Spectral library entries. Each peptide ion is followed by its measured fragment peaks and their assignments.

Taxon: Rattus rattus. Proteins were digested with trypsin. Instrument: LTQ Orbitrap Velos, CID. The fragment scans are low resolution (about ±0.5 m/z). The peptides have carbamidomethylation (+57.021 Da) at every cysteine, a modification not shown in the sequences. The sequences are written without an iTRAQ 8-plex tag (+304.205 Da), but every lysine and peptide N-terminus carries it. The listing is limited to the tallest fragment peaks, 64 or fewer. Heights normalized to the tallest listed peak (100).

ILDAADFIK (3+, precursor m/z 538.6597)
'219.28': 1
'281.21': 1
'282.57': 4
'283.25': 3
'284.21': 2
'356.55': 2
'359.51': 2
'394.86': 2 [b5(2+)]
'418.42': 5 [b1]
'450.45': 3
'451.60': 100 [y1]
'452.42': 13
'486.22': 1
'505.32': 1
'506.17': 5
'559.53': 5
'563.60': 2
'564.46': 20 [y2]
'565.43': 4 [y2+i]
'568.55': 2
'582.56': 16 [b8(2+)]
'583.46': 1
'646.51': 2 [b3]
'655.64': 5
'697.77': 3
'698.70': 5
'711.58': 3 [y3]
'717.53': 4 [b4]
'718.54': 1 [b4+i]
'788.60': 3 [b5]
'826.59': 2 [y4]
'902.72': 1
'903.61': 21 [b6]
'904.60': 8 [b6+i]
'905.57': 1
'1050.65': 15 [b7]
'1051.62': 7 [b7+i]
'1052.64': 1
Certainty: almost certain

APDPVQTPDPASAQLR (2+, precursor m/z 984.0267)
'304.29': 3
'305.32': 2
'348.36': 2 [a1]
'375.38': 3
'376.35': 29 [b1]
'377.36': 3 [b1+i]
'487.34': 1 [y4]
'489.40': 1
'537.29': 1
'574.42': 2 [y5]
'587.42': 3
'588.36': 41 [b3]
'589.36': 6 [b3+i]
'620.38': 2
'638.41': 2
'690.73': 2
'724.51': 2 [y7-H2O]
'725.47': 2 [y7-NH3]
'742.52': 100 [y7]
'743.51': 27 [y7+i]
'744.51': 1
'756.55': 1
'784.53': 4 [b5]
'796.63': 3 [y15(2+)]
'850.47': 5
'851.55': 1
'912.51': 6 [b6]
'913.47': 1 [b6+i]
'919.86': 1
'954.58': 14 [y9]
'955.60': 6 [y9+i]
'995.64': 3 [b7-H2O]
'1013.67': 3 [b7]
'1055.64': 10 [y10]
'1056.71': 5 [y10+i]
'1057.84': 4
'1058.85': 1
'1165.71': 1 [y11-H2O]
'1166.59': 3 [y11-NH3]
'1183.68': 5 [y11]
'1184.64': 2 [y11+i]
'1207.55': 1
'1208.73': 1
'1224.76': 2
'1225.65': 35 [b9]
'1226.63': 16 [b9+i]
'1227.56': 1
'1361.75': 2 [y13-H2O]
'1362.78': 2
'1379.75': 61 [y13]
'1380.72': 37 [y13+i]
'1381.69': 4
'1494.76': 1
'1573.84': 1 [y15-H2O]
'1574.80': 2
'1591.82': 39 [y15]
'1592.78': 28 [y15+i]
'1593.77': 4
'1662.82': 15 [b14-NH3]
'1663.82': 10 [b14-NH3+i]
'1664.85': 1
'1746.83': 1
'1748.81': 2
'1749.83': 2
Certainty: almost certain